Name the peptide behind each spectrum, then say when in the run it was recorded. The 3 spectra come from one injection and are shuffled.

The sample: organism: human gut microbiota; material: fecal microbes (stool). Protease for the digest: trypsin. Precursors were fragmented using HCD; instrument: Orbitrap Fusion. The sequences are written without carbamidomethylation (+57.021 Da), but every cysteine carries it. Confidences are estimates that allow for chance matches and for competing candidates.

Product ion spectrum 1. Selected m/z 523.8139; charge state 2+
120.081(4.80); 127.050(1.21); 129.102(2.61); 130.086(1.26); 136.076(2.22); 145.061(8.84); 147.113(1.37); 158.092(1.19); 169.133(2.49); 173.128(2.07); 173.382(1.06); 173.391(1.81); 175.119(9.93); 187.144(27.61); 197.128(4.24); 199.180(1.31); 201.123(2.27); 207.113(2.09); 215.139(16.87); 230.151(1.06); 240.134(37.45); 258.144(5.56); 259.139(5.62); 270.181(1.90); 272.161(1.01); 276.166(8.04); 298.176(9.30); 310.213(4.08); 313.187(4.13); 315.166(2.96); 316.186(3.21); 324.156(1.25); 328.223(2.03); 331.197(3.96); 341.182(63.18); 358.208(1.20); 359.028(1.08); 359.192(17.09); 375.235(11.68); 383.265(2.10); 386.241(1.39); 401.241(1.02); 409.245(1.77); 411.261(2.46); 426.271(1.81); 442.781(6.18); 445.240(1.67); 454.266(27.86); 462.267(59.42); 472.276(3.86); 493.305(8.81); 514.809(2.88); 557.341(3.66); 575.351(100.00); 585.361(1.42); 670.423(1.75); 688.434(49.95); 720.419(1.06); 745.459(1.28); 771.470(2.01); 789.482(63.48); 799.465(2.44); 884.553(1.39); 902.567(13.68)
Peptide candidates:
#1 (carb)-TLTLLSVTR (90%)
Fragment assignments: 145.06: b1, 158.09: y1-17, 173.13: internal LS-28, 175.12: y1, 187.14: internal LT-28, 197.13: internal LT-18, 201.12: internal LS, 215.14: internal LT, 230.15: a2, 240.13: b2-18, 258.14: b2, 259.14: y2-17, 276.17: y2, 310.21: internal LTL-18, 328.22: internal LTL, 331.20: a3, 341.18: b3-18, 358.21: y3-17, 359.19: b3, 375.24: y3, 386.24: y7-18^2, 401.24: internal LSVT, 442.78: y8-18^2, 445.24: y4-17, 454.27: b4-18, 462.27: y4, 472.28: b4, 514.81: parent-18^2, 557.34: y5-18, 575.35: y5, 585.36: b5, 670.42: y6-18, 688.43: y6, 789.48: y7, 884.55: y8-18, 902.57: y8
Retention time: 158.4 min

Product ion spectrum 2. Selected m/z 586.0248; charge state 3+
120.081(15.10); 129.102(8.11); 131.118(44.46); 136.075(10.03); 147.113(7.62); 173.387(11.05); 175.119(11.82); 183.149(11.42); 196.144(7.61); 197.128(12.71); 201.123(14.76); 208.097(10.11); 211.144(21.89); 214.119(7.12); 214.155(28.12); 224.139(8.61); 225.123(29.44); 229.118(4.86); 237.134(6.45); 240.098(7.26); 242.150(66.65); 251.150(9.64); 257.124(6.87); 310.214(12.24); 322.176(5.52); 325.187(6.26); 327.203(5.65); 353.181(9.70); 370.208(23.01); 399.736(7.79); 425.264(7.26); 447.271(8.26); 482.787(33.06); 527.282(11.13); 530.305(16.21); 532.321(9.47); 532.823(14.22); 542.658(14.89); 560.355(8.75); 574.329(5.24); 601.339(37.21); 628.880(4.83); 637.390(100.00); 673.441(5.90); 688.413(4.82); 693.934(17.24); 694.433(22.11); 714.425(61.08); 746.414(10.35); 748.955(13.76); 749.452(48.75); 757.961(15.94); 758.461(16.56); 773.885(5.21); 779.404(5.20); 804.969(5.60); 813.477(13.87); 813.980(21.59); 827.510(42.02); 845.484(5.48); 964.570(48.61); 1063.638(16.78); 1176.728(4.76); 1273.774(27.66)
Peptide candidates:
#1 LQQLPLVHLLAQNIR (99%)
Fragment assignments: 175.12: y1, 183.15: internal LP-28, 211.14: internal LP, 214.16: a2, 224.14: b2-18, 225.12: b2-17, 237.13: internal VH, 242.15: b2, 251.15: internal HL, 257.12: internal QQ, 310.21: internal PLV, 353.18: b3-17, 370.21: b3, 447.27: internal PLVH, 482.79: y8^2, 530.31: y4, 532.32: y9^2, 560.36: internal PLVHL, 601.34: y5, 628.88: y11-17^2, 637.39: y11^2, 673.44: internal PLVHLL, 693.93: y12^2, 694.43: y12^2 M+1, 714.43: y6, 749.45: y13-17^2, 757.96: y13^2, 758.46: y13^2 M+1, 813.48: y14-17^2, 813.98: y14-17^2 M+1, 827.51: y7, 964.57: y8, 1063.64: y9, 1176.73: y10, 1273.77: y11
Retention time: 170.5 min

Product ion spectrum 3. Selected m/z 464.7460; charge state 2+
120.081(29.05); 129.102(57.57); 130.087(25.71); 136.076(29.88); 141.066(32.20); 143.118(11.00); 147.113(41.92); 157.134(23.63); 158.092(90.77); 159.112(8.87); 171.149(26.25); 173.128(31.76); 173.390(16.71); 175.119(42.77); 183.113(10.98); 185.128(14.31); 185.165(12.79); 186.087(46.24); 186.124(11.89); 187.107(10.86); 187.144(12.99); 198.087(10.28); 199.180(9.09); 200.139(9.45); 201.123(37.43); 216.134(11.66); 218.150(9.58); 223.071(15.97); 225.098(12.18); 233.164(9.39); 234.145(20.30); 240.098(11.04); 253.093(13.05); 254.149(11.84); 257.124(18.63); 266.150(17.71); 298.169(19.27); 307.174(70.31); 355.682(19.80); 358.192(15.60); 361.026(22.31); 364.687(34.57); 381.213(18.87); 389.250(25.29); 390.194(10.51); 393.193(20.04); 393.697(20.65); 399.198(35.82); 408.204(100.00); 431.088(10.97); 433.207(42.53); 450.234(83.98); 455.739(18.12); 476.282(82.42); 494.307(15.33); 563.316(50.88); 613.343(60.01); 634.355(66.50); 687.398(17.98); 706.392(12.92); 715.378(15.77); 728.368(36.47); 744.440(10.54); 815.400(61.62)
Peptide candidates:
#1 ISDHSITR (99%)
Fragment assignments: 158.09: y1-17, 173.13: a2, 175.12: y1, 183.11: b2-18, 201.12: b2, 225.10: internal HS, 253.09: internal DH, 298.17: y5-18^2, 307.17: y5^2, 355.68: y6-18^2, 364.69: y6^2, 389.25: y3, 399.20: y7-18^2, 408.20: y7^2, 455.74: parent-18^2, 476.28: y4, 613.34: y5, 728.37: y6, 815.40: y7
Retention time: 30.4 min